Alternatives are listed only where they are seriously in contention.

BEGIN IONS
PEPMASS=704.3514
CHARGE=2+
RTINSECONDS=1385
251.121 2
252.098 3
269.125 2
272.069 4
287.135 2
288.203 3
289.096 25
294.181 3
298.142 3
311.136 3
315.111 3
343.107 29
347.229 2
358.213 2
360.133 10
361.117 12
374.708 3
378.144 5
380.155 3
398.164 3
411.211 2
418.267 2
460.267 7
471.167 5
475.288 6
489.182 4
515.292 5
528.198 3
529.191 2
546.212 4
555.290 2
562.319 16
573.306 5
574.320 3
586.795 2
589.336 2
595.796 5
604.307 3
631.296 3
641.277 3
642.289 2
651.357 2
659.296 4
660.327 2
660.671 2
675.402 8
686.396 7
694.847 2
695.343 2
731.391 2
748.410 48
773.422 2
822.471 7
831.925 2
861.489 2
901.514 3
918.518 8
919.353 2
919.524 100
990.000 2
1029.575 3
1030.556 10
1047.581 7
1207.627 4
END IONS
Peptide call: EAC(+57.02)QPFLSGAISK (high, 99%)
Error: +1.3 ppm
Intensity explained: 62%
Bonds covered: 9 of 12
Organism: Myxococcus xanthus
Neutral mass: 1406.688 Da
Cleavage: one end was not made by the enzyme
Stretches of unproven order: E1-A2, I11-K13
Ion assignments: 289.096 [int(C(+57.02)Q)], 343.107 [b(3)-H2O], 347.229 [y(3)], 358.213 [int(PFL)], 360.133 [int(AC(+57.02)Q)], 361.117 [b(3)], 418.267 [y(4)], 460.267 [y(9)++], 471.167 [b(4)-H2O], 475.288 [y(5)], 515.292 [y(10)-H2O++], 562.319 [y(6)], 573.306 [int(PFLSGA)], 595.796 [y(11)-NH3++], 604.307 [y(11)++], 675.402 [y(7)], 695.343 [parent-H2O++], 822.471 [y(8)], 901.514 [y(9)-H2O], 919.524 [y(9)], 1029.575 [y(10)-H2O], 1030.556 [y(10)-NH3], 1047.581 [y(10)]

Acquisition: The sample was sourced from Myxococcus xanthus DK 1622. Sample details: strain: DK1622 background; material: cells. The sample was digested using trypsin. Spectra from Orbitrap Exploris 480, fragmentation method HCD.